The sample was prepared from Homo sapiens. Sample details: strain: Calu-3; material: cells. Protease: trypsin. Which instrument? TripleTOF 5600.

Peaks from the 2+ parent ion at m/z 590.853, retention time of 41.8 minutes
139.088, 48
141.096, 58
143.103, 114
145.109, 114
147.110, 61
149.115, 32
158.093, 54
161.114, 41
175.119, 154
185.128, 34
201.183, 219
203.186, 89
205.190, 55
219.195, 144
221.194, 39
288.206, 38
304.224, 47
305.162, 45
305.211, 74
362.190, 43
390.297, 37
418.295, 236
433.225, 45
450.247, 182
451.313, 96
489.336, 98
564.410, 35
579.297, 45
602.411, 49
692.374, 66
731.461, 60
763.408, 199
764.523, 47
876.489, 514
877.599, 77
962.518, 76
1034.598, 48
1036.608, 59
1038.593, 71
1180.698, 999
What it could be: {"(+304.21)-LAIEAGFR": "99%"}
PTMs: an iTRAQ 8-plex tag on the N-terminus | Formula: C47[13C]7H89N14[15N]O14 | Explained intensity: 52% | Cleavages seen: 5 of 7 | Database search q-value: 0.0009 | Stretches of unproven order: A5-F7
Explained peaks: 158.093: y1-NH3, 175.119: y1, 305.162: y2-NH3, 305.211: tag ion, 390.297: a1, 418.295: b1, 433.225: y4-NH3, 450.247: y4, 489.336: b2, 579.297: y5, 602.411: b3, 692.374: y6, 731.461: b4, 763.408: y7, 1180.698: prec